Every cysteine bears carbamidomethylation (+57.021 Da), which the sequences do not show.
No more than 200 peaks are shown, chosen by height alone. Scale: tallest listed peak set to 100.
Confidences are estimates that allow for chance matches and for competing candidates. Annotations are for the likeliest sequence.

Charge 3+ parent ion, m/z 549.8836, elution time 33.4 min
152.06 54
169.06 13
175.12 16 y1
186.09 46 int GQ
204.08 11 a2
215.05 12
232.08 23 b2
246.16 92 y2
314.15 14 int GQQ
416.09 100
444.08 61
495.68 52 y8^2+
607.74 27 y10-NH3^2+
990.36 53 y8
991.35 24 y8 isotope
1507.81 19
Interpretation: ACGQQIGCDHCDAR
Posterior probability: 90%
Error: -3.5 ppm
From protein: Replication restart protein PriA (priA, Q5LNS6)
Organism: Ruegeria pomeroyi
Order not shown by the fragments: A1-C2, G3-I6, G7-D12

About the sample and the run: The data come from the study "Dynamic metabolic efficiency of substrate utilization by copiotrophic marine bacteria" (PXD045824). The study's record names Alteromonas macleodii and Ruegeria pomeroyi DSS-3. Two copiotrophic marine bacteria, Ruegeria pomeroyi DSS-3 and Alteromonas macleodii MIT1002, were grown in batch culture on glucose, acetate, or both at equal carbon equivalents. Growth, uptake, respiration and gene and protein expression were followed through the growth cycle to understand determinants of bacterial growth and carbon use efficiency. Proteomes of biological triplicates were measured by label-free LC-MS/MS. Recorded for this sample: strain: DSS-3; material: cells; medium: acetate. The protease used was trypsin. The experiment used Orbitrap Fusion as its mass spectrometer.